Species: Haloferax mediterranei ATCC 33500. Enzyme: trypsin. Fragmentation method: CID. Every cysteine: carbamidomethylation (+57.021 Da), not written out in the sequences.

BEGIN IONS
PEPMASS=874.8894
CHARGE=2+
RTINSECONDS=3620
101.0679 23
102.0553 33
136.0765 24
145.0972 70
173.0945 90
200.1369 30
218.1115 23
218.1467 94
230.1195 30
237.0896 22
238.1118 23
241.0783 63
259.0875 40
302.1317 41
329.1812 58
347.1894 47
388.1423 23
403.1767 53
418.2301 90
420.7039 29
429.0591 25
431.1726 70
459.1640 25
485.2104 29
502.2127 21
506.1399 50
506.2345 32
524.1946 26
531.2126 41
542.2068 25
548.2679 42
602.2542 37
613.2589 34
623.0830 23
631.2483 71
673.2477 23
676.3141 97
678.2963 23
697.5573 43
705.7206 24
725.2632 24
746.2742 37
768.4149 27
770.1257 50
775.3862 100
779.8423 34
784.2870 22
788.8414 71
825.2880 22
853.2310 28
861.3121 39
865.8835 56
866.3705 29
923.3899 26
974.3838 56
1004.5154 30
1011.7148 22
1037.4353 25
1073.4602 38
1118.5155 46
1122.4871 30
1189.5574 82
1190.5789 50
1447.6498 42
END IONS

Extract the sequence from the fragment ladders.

Precursor m/z 874.8894 at 2+ works out to 1747.764 Da neutral mass.

y ladder from the C-terminus, baseline water + proton = 19.018:
y2 218.1467: +199.1289 = a gap that fits A + K (order open)
y3 347.1894: +129.0427 = E
y4 418.2301: +71.0407 = A
y6 676.3141: +258.0840 = maybe E + E
y7 775.3862: +99.0721 = V
y 1118.5155: +343.1293 = an open gap
y 1189.5574: +71.0419 = A
y 1447.6498: +258.0924 = maybe E + E
Whole peptide (MH+) minus the last y ion: 301.12 = a gap that fits D + W (order open)

In the b series, reading runs from the N-terminus and begins at a proton (1.007):
b2 173.0945: +172.0872 = a gap that fits A + T (order open)
b3 302.1317: +129.0372 = E
b4 431.1726: +129.0409 = maybe E
b6 631.2483: +200.0757 = a gap that fits A + E (order open)
b7 746.2742: +115.0259 = D
b8 861.3121: +115.0379 = D
b9 974.3838: +113.0717 = L/I
b10 1073.4602: +99.0764 = V

Given the precursor mass, the b ion at 431.1726 and the y ion at 1189.5574 break bonds that are 129.05 apart: E

Together the steps give <gap 172.0872>E<gap 129.0409>EADDLV<gap 258.0840>AE<gap 199.1289>, with each open stretch written as its mass. Leu and Ile weigh the same, so both are written L.

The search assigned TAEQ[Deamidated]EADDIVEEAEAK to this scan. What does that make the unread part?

The gap of 172.0872 is TA, calculated 172.085.
The gap of 129.0409 is Q[Deamidated], calculated 129.043.
The gap of 258.0840 is EE, calculated 258.085.
The gap of 199.1289 is AK, calculated 199.132.
Whole peptide: calculated 1747.764 Da, measured 1747.764.

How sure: 0.99
Matched peaks:
* 102.0553 = immonium E
* 145.0972 = a2+
* 173.0945 = b2+
* 200.1369 = y2-H2O+
* 218.1467 = y2+
* 302.1317 = b3+
* 329.1812 = y3-H2O+
* 347.1894 = y3+
* 418.2301 = y4+
* 431.1726 = b4+
* 542.2068 = b5-H2O+
* 631.2483 = b6+
* 676.3141 = y6+
* 746.2742 = b7+
* 775.3862 = y7+
* 779.8423 = y14-H2O++
* 788.8414 = y14++
* 861.3121 = b8+
* 865.8835 = prec-H2O++
* 866.3705 = prec-NH3++
* 974.3838 = b9+
* 1073.4602 = b10+
* 1118.5155 = y10+
* 1189.5574 = y11+
* 1447.6498 = y13+